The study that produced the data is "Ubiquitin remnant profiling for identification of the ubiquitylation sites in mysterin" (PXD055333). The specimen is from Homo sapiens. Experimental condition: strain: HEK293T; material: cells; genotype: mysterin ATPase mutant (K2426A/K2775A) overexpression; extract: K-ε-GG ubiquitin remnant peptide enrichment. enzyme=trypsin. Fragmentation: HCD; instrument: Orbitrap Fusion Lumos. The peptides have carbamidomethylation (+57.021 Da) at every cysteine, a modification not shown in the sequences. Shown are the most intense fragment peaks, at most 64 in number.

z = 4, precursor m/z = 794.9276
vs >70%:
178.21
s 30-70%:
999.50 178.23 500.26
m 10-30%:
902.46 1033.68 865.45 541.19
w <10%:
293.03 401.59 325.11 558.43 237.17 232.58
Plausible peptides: {"KLPLAGQVLLK[GG]SGYAFVDYPDQNWAIR": "low, 55%", "K[GG]LPLAGQVLLKSGYAFVDYPDQNWAIR": "very low, 5%"}
The fragments leave the site open.
Marked peaks, taking the likeliest candidate: y8²⁺ = 500.26, y7 = 902.46, y8 = 999.50, b10 = 1033.68